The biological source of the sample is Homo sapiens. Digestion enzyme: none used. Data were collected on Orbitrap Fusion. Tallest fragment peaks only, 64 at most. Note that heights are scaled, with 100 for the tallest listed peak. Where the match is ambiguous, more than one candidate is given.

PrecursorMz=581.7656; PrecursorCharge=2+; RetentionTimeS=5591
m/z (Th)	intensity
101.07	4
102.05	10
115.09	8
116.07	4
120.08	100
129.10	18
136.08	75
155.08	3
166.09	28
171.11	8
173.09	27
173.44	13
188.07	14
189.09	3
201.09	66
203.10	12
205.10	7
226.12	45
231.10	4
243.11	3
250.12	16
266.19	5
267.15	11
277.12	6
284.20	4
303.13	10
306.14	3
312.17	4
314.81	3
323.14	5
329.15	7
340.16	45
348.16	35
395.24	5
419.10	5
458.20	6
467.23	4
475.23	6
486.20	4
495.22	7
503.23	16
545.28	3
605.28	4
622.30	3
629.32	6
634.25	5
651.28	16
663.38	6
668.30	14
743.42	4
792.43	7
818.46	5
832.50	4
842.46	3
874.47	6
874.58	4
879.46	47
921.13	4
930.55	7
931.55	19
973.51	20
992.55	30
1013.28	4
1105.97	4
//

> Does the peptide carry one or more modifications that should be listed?
No, nothing to report.

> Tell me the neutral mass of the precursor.
Neutral mass = 2 × (m/z − 1.00728) = 1161.517 Da.

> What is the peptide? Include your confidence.
AEFFPQNYF
Confidence: 98%

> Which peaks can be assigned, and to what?
immonium Q 101.07 | immonium E 102.05 | immonium F 120.08 | immonium Y 136.08 | y_1 166.09 | a_2 173.09 | b_2 201.09 | internal PQ 226.12 | internal QN 243.11 | internal EF 277.12 | y_2 329.15 | internal PQN 340.16 | b_3 348.16 | a_4 467.23 | b_4 495.22 | internal PQNY 503.23 | y_5-NH3 651.28 | y_5 668.30